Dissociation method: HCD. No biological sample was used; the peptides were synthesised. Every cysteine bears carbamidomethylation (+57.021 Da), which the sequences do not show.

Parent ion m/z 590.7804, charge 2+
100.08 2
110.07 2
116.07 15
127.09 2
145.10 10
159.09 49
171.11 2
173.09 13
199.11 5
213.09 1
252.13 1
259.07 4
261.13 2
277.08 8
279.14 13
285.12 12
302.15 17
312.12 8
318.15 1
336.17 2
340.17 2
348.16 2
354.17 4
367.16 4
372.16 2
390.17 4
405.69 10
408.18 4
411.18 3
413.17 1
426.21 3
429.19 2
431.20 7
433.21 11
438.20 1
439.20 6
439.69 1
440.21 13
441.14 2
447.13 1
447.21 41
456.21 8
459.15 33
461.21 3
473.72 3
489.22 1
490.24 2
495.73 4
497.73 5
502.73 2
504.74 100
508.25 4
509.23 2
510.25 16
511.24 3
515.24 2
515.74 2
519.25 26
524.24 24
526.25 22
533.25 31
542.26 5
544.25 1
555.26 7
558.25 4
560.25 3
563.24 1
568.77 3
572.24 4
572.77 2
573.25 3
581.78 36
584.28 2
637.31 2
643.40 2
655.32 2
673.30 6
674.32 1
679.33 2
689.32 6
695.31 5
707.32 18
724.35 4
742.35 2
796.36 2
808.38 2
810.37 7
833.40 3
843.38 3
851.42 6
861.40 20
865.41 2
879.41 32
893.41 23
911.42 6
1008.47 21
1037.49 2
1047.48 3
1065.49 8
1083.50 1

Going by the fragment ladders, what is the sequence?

A precursor at m/z 590.7804 with charge 2+ means a neutral mass of 1179.546 Da.

y series, C-terminal residue first, counted from water plus a proton (19.018):
y1 116.07: +97.05 = P
y2 302.15: +186.08 = W
y? 673.30: +371.15 = a gap of unknown composition
y? 810.37: +137.07 = H
y? 911.42: +101.05 = T
y? 1008.47: +97.05 = P
Final y -> MH+: 172.08 = a gap that fits A + T (order open)

b series, N-terminal end first, starting from the mass of a proton (1.007):
b2 173.09: +172.08 = a gap that fits A + T (order open)
b? 508.25: +335.16 = a gap of unknown composition
b? 655.32: +147.07 = F
b? 742.35: +87.03 = S
b? 879.41: +137.06 = H
b? 1065.49: +186.08 = W
MH+ minus water minus the last b ion: 97.05 = P

Putting the steps together: [172.08]PTHFSHWP. This is not a full sequence.

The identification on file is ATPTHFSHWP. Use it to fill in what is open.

AT accounts for the 172.08 gap (calc. 172.085).
The whole peptide comes to 1179.546 Da, against 1179.546 measured.

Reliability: 0.99
Fragment ions: y8(2+) at 504.74, immonium W at 159.09, y7-H2O(2+) at 447.21, prec-H2O(2+) at 581.78, b8 at 879.41, b9(2+) at 533.25, b9-H2O(2+) at 524.24, y7-H2O at 893.41, y8 at 1008.47, b8-H2O at 861.40, int. PTHFSH at 707.32, y2 at 302.15, y1 at 116.07, b8(2+) at 440.21, b2 at 173.09, a2 at 145.10, y6(2+) at 405.69, b9 at 1065.49, y7(2+) at 456.21, b8-H2O(2+) at 431.20, y9(2+) at 555.26, y6 at 810.37, y5 at 673.30, y7 at 911.42, a8 at 851.42, int. TP at 199.11, int. FSHW at 558.25, b5 at 508.25, y8-H2O(2+) at 495.73, b7-H2O at 724.35, int. SHW at 411.18, b9-H2O at 1047.48, b6 at 655.32, int. TP-CO at 171.11, b7 at 742.35, immonium H at 110.07, a9 at 1037.49, b6-H2O at 637.31, b5-H2O at 490.24, int. PTH at 336.17, int. HFS at 372.16, b3-H2O at 252.13, int. PTH-H2O at 318.15